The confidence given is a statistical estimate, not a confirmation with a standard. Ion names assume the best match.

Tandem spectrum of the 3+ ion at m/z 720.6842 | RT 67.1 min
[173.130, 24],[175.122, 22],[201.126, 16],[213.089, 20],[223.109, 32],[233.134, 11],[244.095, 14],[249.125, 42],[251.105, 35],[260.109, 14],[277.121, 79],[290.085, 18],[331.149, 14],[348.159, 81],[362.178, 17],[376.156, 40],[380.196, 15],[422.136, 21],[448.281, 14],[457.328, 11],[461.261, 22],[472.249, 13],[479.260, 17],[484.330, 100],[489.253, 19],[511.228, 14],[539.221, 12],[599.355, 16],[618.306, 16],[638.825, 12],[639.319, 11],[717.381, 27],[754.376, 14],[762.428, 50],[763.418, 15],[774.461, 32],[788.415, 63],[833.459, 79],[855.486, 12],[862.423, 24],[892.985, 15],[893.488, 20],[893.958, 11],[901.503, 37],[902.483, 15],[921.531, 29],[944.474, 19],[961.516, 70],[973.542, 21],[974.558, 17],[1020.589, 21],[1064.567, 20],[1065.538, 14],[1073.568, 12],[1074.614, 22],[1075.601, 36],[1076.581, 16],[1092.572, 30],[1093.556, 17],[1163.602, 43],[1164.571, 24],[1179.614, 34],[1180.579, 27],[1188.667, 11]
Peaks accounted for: 175.122 -> y(1)+, 862.423 -> y(7)+, 754.376 -> b(7)+
Shortlist:
* SHESLLSPC[+57.0215]STVEC[+57.0215]LDLGR	low, 60%
Observed mass: 2159.031 Da

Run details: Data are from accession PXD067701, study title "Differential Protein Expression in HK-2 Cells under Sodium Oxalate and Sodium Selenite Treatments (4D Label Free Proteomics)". Species sampled: Homo sapiens. Human proximal tubular HK-2 cells were exposed to sodium oxalate (with sodium selenite also studied) to investigate oxalate-induced injury and ferroptosis by label-free proteomics. These runs hold untreated HK-2 cells and sodium oxalate-treated cells, three replicates each. Digest: trypsin. Run on Q Exactive, fragmented with HCD.